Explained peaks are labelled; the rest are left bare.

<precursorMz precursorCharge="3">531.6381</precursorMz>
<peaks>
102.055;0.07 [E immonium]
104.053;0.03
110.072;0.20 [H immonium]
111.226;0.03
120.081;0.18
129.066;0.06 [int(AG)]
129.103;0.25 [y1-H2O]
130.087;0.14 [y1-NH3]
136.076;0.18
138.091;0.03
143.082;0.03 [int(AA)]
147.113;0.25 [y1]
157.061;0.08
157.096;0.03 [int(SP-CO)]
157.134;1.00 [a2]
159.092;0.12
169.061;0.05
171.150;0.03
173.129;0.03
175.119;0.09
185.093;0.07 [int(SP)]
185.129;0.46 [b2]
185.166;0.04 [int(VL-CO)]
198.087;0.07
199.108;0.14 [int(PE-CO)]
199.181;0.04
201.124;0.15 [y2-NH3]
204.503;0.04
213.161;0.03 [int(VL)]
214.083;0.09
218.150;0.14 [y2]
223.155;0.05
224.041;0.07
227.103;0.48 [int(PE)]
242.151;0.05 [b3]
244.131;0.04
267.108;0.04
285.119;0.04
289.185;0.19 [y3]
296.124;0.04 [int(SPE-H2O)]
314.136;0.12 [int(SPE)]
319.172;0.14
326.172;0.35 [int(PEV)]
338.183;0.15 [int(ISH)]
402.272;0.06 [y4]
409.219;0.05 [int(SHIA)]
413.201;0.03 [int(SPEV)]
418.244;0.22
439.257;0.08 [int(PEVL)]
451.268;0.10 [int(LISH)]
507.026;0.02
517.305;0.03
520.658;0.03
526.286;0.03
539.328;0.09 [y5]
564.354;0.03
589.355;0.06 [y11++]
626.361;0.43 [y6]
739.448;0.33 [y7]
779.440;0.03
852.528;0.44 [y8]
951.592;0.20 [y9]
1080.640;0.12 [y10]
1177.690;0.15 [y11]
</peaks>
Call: LAGSSPEVLISHIAAK
Confidence in the match: very high, 99%
Modifications: none
Matched intensity: 78%
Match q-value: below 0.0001
From protein: Uncharacterized protein YwcH (ywcH, P39606)
Species: Bacillus subtilis
Order not fixed by the main ion series: L1-A2

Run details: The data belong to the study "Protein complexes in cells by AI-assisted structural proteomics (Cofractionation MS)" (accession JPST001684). The sample comes from Bacillus subtilis subsp. subtilis str. 168. Protease: trypsin. The peptides were measured on Q Exactive.